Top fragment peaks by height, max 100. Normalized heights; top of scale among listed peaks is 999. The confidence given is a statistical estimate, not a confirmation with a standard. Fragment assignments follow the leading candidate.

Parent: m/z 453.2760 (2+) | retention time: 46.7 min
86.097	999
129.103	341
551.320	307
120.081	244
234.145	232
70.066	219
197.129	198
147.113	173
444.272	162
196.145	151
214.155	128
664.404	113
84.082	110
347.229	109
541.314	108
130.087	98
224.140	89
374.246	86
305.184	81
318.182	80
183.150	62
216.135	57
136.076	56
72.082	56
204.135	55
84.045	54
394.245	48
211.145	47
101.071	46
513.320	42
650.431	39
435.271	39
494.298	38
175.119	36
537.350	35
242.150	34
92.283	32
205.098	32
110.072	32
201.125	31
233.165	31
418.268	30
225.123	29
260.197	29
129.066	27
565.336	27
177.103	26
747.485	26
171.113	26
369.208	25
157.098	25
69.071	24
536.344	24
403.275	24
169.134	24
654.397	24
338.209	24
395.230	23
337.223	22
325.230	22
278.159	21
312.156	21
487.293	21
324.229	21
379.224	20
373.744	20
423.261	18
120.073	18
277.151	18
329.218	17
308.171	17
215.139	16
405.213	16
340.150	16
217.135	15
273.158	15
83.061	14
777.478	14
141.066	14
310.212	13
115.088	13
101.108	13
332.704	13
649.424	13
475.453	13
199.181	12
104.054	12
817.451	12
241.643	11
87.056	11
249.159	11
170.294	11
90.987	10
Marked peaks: 147.113 -> y1+; 234.145 -> y2+; 347.229 -> y3+; 494.298 -> y4+; 551.320 -> y5+; 664.404 -> y6+; 332.704 -> y6++; 242.150 -> b2+; 129.103 -> y1-H2O+; 130.087 -> y1-NH3+; 216.135 -> y2-H2O+; 329.218 -> y3-H2O+; 224.140 -> b2-H2O+; 225.123 -> b2-NH3+; 337.223 -> b3-H2O+; 338.209 -> b3-NH3+; 394.245 -> b4-H2O+; 395.230 -> b4-NH3+; 541.314 -> b5-H2O+; 654.397 -> b6-H2O+; 101.071 -> a1+; 214.155 -> a2+; 444.272 -> parent-H2O++; 171.113 -> int(IG); 177.103 -> int(GF-CO); 201.125 -> int(LS); 205.098 -> int(GF); 318.182 -> int(IGF); 405.213 -> int(GFLS); 84.045 -> imm Q-NH3; 84.082 -> imm K-NH3; 86.097 -> imm L/I; 101.108 -> imm K; 120.081 -> imm F
Ranked matches:
1. QLIGFLSK, 0.99
Modified residues: none
Molecular formula: C43H72N10O11
Precursor mass error: -0.8 ppm
Backbone bonds with an ion: 6 of 7
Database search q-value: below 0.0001
Species: Gibberella zeae
Observed mass: 904.537 Da
Residues the ladder does not order: Q1-L2

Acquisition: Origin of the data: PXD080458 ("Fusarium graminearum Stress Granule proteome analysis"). Sampled organism(s): Fusarium graminearum. Conditions of this sample: extract: stress granule-enriched fraction. The digestion used trypsin. Instrument of acquisition: Q Exactive.